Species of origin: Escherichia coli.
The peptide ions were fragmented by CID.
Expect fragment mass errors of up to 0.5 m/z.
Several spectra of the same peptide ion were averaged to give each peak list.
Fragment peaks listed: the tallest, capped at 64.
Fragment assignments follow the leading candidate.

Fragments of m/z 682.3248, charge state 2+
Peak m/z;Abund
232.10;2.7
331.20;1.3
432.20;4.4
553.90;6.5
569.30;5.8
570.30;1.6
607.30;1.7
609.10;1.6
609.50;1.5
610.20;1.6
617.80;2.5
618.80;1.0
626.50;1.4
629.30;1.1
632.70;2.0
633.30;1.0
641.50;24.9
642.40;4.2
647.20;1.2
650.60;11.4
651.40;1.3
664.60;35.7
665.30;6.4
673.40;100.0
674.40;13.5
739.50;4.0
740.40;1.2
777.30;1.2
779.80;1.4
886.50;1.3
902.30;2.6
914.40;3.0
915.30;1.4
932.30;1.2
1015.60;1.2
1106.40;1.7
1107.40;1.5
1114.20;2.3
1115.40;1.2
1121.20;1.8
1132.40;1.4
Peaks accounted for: 673.40: p-H2O^2, 553.90: y10^2, 569.30: y5, 432.20: y4, 739.50: y7, 914.40: b8-H2O, 232.10: y2, 617.80: y11^2, 570.30: y5 isotope, 331.20: y3, 740.40: y7 isotope
ID: EQGYM(ox)GLHTVGR
Conf.: almost certain, 99%
Modified residues: oxidation on M5 | Calculated monoisotopic mass: 1362.6350 Da | Matched intensity: 50% | Bond coverage: 7 of 11 | From protein: Peptidase B (pepB, P37095) | Position in protein: 154-165